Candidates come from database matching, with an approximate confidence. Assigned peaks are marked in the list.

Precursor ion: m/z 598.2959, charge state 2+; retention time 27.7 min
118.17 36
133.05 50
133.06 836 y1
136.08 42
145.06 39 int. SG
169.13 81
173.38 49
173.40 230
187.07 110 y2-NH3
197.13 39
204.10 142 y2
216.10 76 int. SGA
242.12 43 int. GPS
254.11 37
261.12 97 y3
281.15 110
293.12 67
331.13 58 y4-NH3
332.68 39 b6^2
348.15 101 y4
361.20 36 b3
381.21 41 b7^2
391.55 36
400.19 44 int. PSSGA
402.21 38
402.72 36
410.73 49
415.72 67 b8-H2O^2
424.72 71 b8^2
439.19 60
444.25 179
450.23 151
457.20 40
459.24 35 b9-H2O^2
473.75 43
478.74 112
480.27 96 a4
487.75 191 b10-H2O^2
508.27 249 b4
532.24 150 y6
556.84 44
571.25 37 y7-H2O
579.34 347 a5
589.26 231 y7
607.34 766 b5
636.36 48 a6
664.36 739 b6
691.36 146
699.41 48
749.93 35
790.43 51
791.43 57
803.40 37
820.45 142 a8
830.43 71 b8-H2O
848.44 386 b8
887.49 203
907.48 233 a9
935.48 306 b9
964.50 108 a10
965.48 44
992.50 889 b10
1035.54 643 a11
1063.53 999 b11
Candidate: RGFFVGPSSGAN
Probability: 99%
Modifications: none
Calculated mass: 1194.5782 Da
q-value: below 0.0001
Taxon: Ferrimicrobium acidiphilum
Measured neutral mass: 1194.577 Da
Peptide ends: one end was not made by the enzyme
Order not fixed by the main ion series: R1-F3

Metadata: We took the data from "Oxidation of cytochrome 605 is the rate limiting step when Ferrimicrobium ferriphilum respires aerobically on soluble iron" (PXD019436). The analysed material came from Ferrimicrobium acidiphilum DSM 19497. Recorded for this sample: run type: fraction series; strain: DSM 19497; material: cells; fraction: basic reverse phase fraction 10. The peptides result from digestion with trypsin. Fragment spectra were generated by HCD and measured on Orbitrap Fusion.